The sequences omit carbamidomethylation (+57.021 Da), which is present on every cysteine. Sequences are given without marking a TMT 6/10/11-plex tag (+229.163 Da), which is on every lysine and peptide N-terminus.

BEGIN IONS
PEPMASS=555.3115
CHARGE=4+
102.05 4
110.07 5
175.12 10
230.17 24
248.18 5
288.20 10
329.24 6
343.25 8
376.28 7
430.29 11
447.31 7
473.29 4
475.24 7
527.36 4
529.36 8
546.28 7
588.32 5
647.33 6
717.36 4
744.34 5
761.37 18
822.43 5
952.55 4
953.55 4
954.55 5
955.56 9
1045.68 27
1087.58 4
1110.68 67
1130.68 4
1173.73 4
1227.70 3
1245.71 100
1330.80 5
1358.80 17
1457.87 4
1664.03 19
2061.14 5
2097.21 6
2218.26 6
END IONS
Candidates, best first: {"VTVEDKDLVNTANWR": "very high, 99%"}
Molecular formula: C92[13C]8H162N24[15N]2O30
Calculated mass: 2217.2159 Da
Precursor error: +0.4 ppm
Share of listed intensity explained: 54%
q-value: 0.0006
Residues the ladder does not order: E4-K6, N13-W14
Ion assignments: 175.12 y1, 475.24 y3, 546.28 y4, 647.33 y5, 761.37 y6, 329.24 b1, 430.29 b2, 529.36 b3, 1130.68 b6, 1245.71 b7, 1358.80 b8, 1457.87 b9, 744.34 y6-NH3, 1227.70 b7-H2O, 1330.80 a8, 473.29 int DK, 588.32 int DKD, 717.36 int EDKD, 102.05 Imm-E, 230.17 whole tag

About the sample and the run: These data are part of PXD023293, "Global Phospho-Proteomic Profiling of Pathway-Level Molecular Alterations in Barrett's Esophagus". This sample is of Homo sapiens origin. Conditions of this sample: material: esophageal biopsy; multiplexed: Barrett's esophagus, paired adjacent normal and non-Barrett's control biopsies. Proteins were digested with trypsin. Source instrument: Q Exactive HF-X. Multiply charged fragments may be listed at their singly charged m/z, since the data were charge-deconvoluted.